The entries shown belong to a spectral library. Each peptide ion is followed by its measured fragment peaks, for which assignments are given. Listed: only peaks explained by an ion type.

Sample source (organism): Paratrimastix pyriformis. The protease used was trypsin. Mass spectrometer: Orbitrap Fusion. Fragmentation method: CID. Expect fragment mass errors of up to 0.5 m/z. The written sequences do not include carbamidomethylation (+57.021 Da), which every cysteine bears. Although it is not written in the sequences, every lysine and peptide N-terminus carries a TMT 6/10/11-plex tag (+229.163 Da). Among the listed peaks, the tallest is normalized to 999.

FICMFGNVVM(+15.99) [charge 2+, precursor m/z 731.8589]
265.2 368 y2+
364.1 71 y3+
478.3 31 y4+
490.3 112 b2+
535.2 163 y5+
536.3 46 y5+ isotope
665.3 45 y6-NH3+
682.2 128 y6+
723.1 504 parent-H2O++
781.3 213 b4+
813.3 47 y7+
928.5 276 b5+
973.3 76 y8+
985.4 54 b6+
986.4 40 b6+ isotope
1099.7 181 b7+
1198.7 999 b8+
1280.8 64 b9-NH3+
1297.7 732 b9+
1298.6 60 b9+ isotope
Posterior probability: 0.99

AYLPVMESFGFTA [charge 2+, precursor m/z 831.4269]
377.1 94 y4-H2O+
395.1 55 y4+
464.2 62 b2+
542.2 61 y5+
577.3 279 b3+
629.2 100 y6+
740.4 177 y7-H2O+
773.3 285 b5+
822.4 999 parent-H2O++
889.3 73 y8+
904.7 407 b6+
1033.6 271 b7+
1085.5 160 y10+
1120.7 154 b8+
1267.8 224 b9+
1324.8 158 b10+
Posterior probability: 0.99

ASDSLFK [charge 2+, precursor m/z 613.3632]
273.2 49 a1+
301.3 106 b1+
360.3 20 a2+
376.3 208 y1+
388.3 72 b2+
503.3 999 b3+
504.3 68 b3+ isotope
523.4 238 y2+
590.3 112 b4+
604.4 273 parent-H2O++
636.3 79 y3+
675.4 41 a5+
703.4 147 b5+
704.5 16 b5+ isotope
705.5 28 y4-H2O+
723.4 990 y4+
724.5 90 y4+ isotope
820.4 26 y5-H2O+
822.4 32 a6+
838.6 99 y5+
850.5 201 b6+
925.6 209 y6+
Posterior probability: 0.99

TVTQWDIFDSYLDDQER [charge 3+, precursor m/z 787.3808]
537.5 999 b7++
547.3 218 y4+
610.9 388 b8++
644.1 285 y10++ or y5-H2O+
659.5 417 b4+
660.6 150 b4+ isotope
662.2 813 y5+
663.2 303 y5+ isotope
668.5 180 b9++
712.2 829 b10++
775.2 555 y6+
845.6 152 b5+
850.4 289 b12++
938.3 278 y7+
960.3 445 b6+
961.3 276 b6+ isotope
1025.5 231 y8+
1073.7 552 b7+
1074.6 194 b7+ isotope
1140.5 219 y9+
1287.6 236 y10+
1288.7 150 y10+ isotope
Posterior probability: 0.99

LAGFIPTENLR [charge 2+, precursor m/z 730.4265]
315.4 133 a1+
343.3 231 b1+
402.4 168 y3+
414.3 172 b2+
471.3 130 b3+
531.3 24 y4+
590.4 191 a4+
615.5 22 y5-NH3+
618.4 999 b4+
721.5 202 parent-H2O++
842.6 229 y7+
929.5 44 b7+
989.6 109 y8+
1040.7 25 b8-H2O+
1046.7 392 y9+
1058.6 142 b8+
1117.8 630 y10+
1172.7 74 b9+
1285.9 97 b10+
Posterior probability: 0.99